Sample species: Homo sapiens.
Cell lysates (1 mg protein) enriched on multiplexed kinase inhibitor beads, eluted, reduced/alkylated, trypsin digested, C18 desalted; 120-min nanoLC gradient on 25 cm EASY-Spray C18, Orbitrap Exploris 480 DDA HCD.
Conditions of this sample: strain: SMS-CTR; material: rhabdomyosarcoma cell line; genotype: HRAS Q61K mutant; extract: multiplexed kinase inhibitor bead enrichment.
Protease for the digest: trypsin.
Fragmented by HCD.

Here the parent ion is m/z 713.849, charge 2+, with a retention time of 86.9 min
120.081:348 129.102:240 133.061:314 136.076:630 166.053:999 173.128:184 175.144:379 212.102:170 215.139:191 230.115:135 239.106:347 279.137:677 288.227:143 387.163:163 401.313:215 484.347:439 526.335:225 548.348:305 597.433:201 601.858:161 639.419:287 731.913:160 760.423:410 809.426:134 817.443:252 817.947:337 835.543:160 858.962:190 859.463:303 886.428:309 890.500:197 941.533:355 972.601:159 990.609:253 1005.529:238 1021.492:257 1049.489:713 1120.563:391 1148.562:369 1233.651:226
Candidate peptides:
* RDDLESLGYVLM[+15.9949] 0.75
* another sequence or form 0.25
Interpreted peaks:
* 166.053 = y1
* 1049.489 = b9
* 279.137 = y2
* 136.076 = immonium Y
* 1120.563 = a10
* 1148.562 = b10
* 886.428 = b8
* 1021.492 = a9
* 215.139 = y2-64
* 387.163 = b3